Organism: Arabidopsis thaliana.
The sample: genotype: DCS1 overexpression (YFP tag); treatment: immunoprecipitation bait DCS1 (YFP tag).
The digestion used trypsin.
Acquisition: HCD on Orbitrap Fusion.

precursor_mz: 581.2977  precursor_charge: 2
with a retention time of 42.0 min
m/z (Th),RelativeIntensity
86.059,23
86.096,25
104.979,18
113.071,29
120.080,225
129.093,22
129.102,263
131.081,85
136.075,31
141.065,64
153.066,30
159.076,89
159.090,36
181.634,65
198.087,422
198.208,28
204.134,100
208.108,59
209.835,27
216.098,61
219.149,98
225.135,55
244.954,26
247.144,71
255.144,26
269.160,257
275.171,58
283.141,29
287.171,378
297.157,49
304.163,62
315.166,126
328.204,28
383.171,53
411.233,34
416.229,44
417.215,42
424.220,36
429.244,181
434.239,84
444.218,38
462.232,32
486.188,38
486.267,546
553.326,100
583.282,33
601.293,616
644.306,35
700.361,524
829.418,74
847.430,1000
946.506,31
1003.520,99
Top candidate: GTGVFVDGPGAGK
Conf.: very high, 99%
Next best: none
Modified residues: none
Chemical formula: C51H80N14O17
Error: -1.5 ppm
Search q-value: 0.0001
Observed mass: 1160.581 Da
Fragment matches:
204.134 → y2
275.171 → y3
429.244 → y5
486.267 → y6
601.293 → y7
700.361 → y8
847.430 → y9
424.220 → y9++
946.506 → y10
1003.520 → y11
159.076 → b2
216.098 → b3
315.166 → b4
462.232 → b5
129.102 → y1-H2O
583.282 → y7-H2O
829.418 → y9-H2O
141.065 → b2-H2O
198.087 → b3-H2O
297.157 → b4-H2O
131.081 → a2
287.171 → a4
434.239 → a5
219.149 → int(VF-CO)
247.144 → int(VF)
283.141 → int(GPGA)
304.163 → int(GVF)
120.080 → Imm-F